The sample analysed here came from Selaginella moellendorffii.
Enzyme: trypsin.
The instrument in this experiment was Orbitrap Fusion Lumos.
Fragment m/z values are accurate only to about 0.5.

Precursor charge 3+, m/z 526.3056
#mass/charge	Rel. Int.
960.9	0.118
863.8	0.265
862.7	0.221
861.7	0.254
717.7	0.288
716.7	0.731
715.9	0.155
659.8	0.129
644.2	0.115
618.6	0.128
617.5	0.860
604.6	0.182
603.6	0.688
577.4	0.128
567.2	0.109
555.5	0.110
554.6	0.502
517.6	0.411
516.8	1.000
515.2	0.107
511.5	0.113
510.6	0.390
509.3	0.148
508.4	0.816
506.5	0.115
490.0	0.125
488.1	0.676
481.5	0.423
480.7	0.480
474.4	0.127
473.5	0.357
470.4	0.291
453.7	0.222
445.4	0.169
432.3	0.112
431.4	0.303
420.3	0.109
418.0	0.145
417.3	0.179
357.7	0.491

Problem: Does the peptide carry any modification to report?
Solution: Nope.

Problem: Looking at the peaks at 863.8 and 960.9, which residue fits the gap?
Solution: The gap comes to 97.1. The residue that fits is proline (P), residue mass 97.1.

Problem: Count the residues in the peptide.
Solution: Peptide length = 13 residues.

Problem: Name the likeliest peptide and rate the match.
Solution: DKLIFPFLDLDIK, 0.99

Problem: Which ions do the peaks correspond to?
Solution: 603.6 -> y5, 716.7 -> y6, 863.8 -> y7, 960.9 -> y8, 554.6 -> y9^2, 470.4 -> b4, 617.5 -> b5, 861.7 -> b7, 431.4 -> b7^2, 488.1 -> b8^2, 659.8 -> b11^2, 357.7 -> b6^2 or b3, 604.6 -> y5 M+1, 618.6 -> b5 M+1, 717.7 -> y6 M+1